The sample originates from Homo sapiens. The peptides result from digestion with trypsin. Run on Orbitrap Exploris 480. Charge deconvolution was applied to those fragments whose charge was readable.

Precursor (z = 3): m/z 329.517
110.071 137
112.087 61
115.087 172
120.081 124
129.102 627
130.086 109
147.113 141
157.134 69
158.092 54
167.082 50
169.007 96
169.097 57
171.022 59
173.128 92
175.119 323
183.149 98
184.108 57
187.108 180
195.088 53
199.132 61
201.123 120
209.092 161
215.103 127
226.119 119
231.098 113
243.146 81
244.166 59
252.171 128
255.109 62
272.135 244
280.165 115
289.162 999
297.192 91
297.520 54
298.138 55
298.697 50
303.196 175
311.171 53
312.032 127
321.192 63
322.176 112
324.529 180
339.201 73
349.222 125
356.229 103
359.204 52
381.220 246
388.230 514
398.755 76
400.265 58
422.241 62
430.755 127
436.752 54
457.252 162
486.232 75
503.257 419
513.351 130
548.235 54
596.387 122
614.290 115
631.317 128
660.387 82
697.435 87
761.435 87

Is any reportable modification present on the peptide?
Yep: deamidation on N5.

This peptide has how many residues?
8 residues in total.

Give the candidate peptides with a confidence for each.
{"NKLQN(deam)VNR": 0.99}

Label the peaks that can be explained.
y1 175.119, y2 289.162, y3 388.230, y4 503.257, y5 631.317, y7^2 436.752, b2 243.146, b3 356.229, y1-NH3 158.092, y2-NH3 272.135, y4-NH3 486.232, y5-NH3 614.290, b2-NH3 226.119, b3-NH3 339.201, R-NH3 immonium 112.087

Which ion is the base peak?
The ion at m/z 289.162 is y2, corresponding to the last 2 residues (NR), charge 1+.